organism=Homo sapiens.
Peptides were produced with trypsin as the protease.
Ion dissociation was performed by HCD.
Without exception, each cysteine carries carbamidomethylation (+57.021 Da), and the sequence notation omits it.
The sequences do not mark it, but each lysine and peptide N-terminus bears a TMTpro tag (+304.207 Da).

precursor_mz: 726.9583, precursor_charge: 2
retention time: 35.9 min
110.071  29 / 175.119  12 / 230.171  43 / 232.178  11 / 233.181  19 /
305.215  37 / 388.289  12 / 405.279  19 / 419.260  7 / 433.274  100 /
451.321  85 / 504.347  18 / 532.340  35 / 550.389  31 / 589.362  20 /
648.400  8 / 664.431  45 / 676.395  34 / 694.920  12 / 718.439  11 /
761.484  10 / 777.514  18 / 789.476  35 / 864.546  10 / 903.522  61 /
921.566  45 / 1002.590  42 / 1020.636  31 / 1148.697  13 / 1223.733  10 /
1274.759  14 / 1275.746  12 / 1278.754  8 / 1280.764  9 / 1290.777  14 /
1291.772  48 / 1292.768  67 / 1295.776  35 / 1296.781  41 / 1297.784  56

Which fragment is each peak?
451.32	y1 +K
550.39	y2 +V
664.43	y3 +N
777.51	y4 +L
864.55	y5 +S
921.57	y6 +G
1020.64	y7 +V
433.27	b1 +Q
532.34	b2 +V
589.36	b3 +G
676.40	b4 +S
789.48	b5 +L
903.52	b6 +N
1002.59	b7 +V
405.28	a1
504.35	a2
648.40	a4
761.48	a5
718.44	prec-NH3^2+
305.22	whole tag

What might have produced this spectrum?
QVGSLNVK, probability 0.99

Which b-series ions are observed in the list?
b1, b2, b3, b4, b5, b6 and b7.